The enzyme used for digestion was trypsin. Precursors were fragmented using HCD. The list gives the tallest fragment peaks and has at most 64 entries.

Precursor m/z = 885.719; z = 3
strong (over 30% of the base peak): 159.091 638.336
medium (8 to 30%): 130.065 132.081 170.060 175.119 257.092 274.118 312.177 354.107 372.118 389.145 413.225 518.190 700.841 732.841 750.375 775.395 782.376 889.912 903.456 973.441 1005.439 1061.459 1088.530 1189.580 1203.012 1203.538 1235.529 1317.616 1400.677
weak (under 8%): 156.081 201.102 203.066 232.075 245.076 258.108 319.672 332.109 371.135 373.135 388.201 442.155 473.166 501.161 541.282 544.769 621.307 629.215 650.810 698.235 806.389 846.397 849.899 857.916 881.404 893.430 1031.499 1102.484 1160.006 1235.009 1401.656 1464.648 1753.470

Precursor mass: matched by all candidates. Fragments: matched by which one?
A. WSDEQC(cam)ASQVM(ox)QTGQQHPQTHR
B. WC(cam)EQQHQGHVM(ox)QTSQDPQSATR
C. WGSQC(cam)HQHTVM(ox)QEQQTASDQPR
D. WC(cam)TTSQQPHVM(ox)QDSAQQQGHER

The answer is A. Matched b and y ions by option: 20 for A, 3 for B, 1 for C and 1 for D.

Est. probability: 99%
Ion assignments:
Imm-W	159.091
y1	175.119
internal SD	203.066
internal C(cam)A	232.075
internal DE	245.076
internal EQ	258.108
b2	274.118
y2	312.177
y5(2+)	319.672
internal SDE	332.109
b3-H2O	371.135
internal DEQ	373.135
y6(2+)	388.201
b3	389.145
y3	413.225
b4	518.190
y4	541.282
y9(2+)	544.769
y5-NH3	621.307
b5-NH3	629.215
y5	638.336
y11-NH3(2+)	650.810
y12-CH4SO(2+)	700.841
y12(2+)	732.841
y13-CH4SO(2+)	750.375
y6	775.395
y13(2+)	782.376
y14(2+)	846.397
y15-CH4SO(2+)	857.916
y15-NH3(2+)	881.404
y15(2+)	889.912
y7	903.456
y8	1031.499
y9	1088.530
y10	1189.580
y12-CH4SO	1400.677